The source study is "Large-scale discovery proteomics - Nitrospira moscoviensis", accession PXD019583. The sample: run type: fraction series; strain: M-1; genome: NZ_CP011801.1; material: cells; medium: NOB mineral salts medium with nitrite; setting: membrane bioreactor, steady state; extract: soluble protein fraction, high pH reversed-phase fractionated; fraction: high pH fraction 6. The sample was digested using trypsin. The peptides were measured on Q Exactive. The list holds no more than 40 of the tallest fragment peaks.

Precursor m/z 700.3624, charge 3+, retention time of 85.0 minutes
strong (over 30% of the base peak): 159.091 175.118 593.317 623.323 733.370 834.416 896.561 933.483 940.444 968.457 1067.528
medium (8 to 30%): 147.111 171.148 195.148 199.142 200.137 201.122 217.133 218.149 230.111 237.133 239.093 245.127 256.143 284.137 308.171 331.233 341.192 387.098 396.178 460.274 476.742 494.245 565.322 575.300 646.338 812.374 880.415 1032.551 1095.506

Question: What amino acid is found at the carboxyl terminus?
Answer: It is lysine (K).

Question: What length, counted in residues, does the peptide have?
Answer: Residue count: 19.

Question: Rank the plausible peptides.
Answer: WGIHVPN(+0.98)YVVVTSADELAK (prob. 0.95)

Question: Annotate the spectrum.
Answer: y1 at 147.111, y2 at 218.149, y3 at 331.233, y4 at 460.274, y5 at 575.300, y6 at 646.338, y7 at 733.370, y8 at 834.416, y9 at 933.483, y10 at 1032.551, b4 at 494.245, b5 at 593.317, b8 at 968.457, b9 at 1067.528, y2-H2O at 200.137, y2-NH3 at 201.122, a5 at 565.322, internal VV-CO at 171.148, internal VV at 199.142, internal HV at 237.133, internal GIH at 308.171, imm W at 159.091

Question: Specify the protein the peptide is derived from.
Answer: ATP-citrate lyase, beta subunit (aclB, A0A0K2G827), residues 16 to 34.

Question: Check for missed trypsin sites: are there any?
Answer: Zero missed sites.

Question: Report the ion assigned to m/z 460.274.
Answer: m/z 460.274 is assigned as y4, that is, the last 4 residues (ELAK), charge 1+.

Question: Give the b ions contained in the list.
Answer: b4, b5, b8 and b9.